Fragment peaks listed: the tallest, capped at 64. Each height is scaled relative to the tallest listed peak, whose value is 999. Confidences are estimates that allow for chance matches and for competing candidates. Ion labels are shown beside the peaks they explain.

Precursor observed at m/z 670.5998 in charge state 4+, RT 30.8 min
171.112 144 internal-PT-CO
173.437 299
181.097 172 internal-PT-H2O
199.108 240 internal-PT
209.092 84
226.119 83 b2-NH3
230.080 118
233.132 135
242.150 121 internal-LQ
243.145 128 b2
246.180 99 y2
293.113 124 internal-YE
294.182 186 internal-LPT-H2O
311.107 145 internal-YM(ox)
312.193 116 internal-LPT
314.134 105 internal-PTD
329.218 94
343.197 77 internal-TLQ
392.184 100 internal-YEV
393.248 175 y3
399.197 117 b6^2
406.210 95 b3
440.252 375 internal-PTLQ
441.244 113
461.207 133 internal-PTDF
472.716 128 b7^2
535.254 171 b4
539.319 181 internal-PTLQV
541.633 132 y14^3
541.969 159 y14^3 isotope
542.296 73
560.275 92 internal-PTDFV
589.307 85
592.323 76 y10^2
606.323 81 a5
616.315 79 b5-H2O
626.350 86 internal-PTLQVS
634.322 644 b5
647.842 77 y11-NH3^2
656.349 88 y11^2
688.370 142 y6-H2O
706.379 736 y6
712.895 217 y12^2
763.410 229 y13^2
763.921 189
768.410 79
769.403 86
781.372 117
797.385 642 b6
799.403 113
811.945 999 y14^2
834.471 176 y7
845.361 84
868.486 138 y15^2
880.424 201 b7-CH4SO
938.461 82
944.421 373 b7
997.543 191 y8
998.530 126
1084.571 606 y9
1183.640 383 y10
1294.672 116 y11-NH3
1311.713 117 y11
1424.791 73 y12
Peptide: NKYEVYM(ox)LPTLQVSYKPTDFVK
Estimated confidence: 99%
Modifications: oxidation on M7
Monoisotopic mass: 2678.3666 Da
Precursor mass error: +1.3 ppm
Share of listed intensity explained: 84%
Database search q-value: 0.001
Measured neutral mass: 2678.370 Da
Peptide ends: one end was not made by the enzyme
Order not fixed by the main ion series: N1-K2, P17-D19, V21-K22

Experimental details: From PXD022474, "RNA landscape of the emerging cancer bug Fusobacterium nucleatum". Derived from Fusobacterium nucleatum subsp. nucleatum ATCC 23726. The study maps the RNA landscape of Fusobacterium nucleatum and tests the regulatory sRNA FoxI by proteomics. Total protein or outer membrane fractions were analysed from bacteria carrying an empty vector, a FoxI overexpression plasmid, or a plasmid expressing the mutant FoxI-3C, with a gel region of interest analysed. The sample: strain: ATCC 23726. The sample was digested using trypsin. Tandem mass spectra were obtained on Orbitrap Fusion by means of HCD fragmentation.